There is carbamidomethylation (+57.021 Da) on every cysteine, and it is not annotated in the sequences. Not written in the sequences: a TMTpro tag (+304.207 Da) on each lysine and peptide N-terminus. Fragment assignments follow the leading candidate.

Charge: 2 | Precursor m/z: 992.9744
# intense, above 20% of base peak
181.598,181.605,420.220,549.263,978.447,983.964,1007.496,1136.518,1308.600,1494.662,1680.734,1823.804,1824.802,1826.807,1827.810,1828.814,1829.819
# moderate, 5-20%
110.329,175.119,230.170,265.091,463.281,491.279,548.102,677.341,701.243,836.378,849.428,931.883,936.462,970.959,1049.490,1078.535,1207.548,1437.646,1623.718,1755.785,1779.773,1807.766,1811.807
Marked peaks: 175.119: y1 +R; 420.220: y4 +GTS; 549.263: y5 +E; 836.378: y8 +GTE; 978.447: y10 +AA; 1049.490: y11 +A; 1136.518: y12 +S; 1207.548: y13 +A; 1308.600: y14 +T; 1437.646: y15 +E; 1494.662: y16 +G; 1623.718: y17 +E; 491.279: b2 +GE; 677.341: b4 +GE; 849.428: b6 +TA; 936.462: b7 +S; 1007.496: b8 +A; 1078.535: b9 +A; 463.281: a2; 983.964: precursor-H2O^2
Candidate: GEGETASAAAGTEEGTSR
Estimated confidence: 99%
Also possible: none found
Mods: only the fixed ones | Chemical formula: C72[13C]7H130N22[15N]2O35 | Precursor mass error: +1.8 ppm | Explained intensity: 37% | Backbone bonds with an ion: 13 of 17 | Source protein: Prolyl 3-hydroxylase OGFOD1 (Ogfod1, Q3U0K8) | Protein positions: 380-397 | Taxon: Mus musculus | Neutral mass: 1983.934 Da | Stretches of unproven order: G11-E13, G15-S17

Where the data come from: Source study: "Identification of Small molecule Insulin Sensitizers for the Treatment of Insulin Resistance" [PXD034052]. The sample was obtained from Mus musculus. Reduction, alkylation, SP3 cleanup, trypsin/Lys-C digestion, TMTpro-16plex labelling, pooling, basic pH reverse-phase fractionation (24 fractions, 12 analysed), stage-tip desalting, LC-MS/MS on Orbitrap Eclipse. Enzyme: trypsin. MS instrument: Orbitrap Eclipse | fragmentation: HCD.